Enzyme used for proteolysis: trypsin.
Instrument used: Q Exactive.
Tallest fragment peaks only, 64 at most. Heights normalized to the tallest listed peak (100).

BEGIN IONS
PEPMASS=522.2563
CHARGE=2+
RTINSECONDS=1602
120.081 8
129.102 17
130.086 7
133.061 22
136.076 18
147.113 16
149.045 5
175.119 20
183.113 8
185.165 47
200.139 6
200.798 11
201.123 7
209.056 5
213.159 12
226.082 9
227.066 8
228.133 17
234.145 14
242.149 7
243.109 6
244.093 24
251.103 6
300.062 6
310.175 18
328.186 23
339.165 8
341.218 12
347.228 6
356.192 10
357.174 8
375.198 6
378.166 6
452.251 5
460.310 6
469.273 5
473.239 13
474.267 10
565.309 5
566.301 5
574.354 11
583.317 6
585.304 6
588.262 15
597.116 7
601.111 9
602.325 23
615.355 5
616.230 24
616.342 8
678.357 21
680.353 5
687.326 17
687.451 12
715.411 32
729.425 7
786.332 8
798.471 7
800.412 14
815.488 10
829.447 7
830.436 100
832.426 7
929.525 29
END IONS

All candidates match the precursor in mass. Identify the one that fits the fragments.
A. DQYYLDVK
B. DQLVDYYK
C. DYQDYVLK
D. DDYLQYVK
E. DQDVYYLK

B fits best.

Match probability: 99%
Fragment ions:
- y1-H2O, 129.102
- y1-NH3, 130.086
- imm(Y), 136.076
- y1, 147.113
- b2-H2O, 226.082
- b2-NH3, 227.066
- b2, 244.093
- y2, 310.175
- b3-H2O, 339.165
- int. QLV, 341.218
- b3, 357.174
- int. VDY, 378.166
- y3, 473.239
- y4, 588.262
- y5, 687.326
- y6, 800.412
Apparently also in the isolation window: LVDLQVAER (2+, m/z 521.80): y1 175.119, b2 213.159, b3 328.186, y3 375.198, y4 474.267, y5 602.325, y6 715.411, y7 830.436